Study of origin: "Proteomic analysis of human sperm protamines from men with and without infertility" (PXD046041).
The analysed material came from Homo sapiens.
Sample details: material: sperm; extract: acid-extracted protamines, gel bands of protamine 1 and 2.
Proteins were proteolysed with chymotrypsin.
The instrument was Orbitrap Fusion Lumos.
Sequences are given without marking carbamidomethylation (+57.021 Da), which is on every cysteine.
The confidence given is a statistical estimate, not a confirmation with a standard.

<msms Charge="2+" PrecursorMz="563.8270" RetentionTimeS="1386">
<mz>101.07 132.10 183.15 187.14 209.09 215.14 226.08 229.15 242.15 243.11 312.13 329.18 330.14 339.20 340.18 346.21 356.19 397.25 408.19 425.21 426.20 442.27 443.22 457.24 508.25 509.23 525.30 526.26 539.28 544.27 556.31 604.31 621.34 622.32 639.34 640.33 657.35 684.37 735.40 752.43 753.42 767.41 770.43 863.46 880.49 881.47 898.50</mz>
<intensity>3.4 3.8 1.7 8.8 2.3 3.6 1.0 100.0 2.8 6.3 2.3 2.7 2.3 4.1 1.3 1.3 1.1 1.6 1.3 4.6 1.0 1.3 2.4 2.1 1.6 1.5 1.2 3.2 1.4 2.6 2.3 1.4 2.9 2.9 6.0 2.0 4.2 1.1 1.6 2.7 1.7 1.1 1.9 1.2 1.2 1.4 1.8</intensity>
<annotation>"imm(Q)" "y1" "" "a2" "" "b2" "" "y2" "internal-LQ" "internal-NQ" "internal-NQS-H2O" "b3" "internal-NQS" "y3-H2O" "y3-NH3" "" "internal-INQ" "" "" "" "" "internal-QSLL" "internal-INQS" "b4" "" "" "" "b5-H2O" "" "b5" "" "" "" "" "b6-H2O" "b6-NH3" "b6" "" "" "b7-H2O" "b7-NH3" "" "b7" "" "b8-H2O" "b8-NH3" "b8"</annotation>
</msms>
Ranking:
1. TINQSLLQPL - almost certain
Modifications: none
Chemical formula: C50H87N13O16
Precursor mass error: +0.1 ppm
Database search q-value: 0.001
Specificity: one end was not made by the enzyme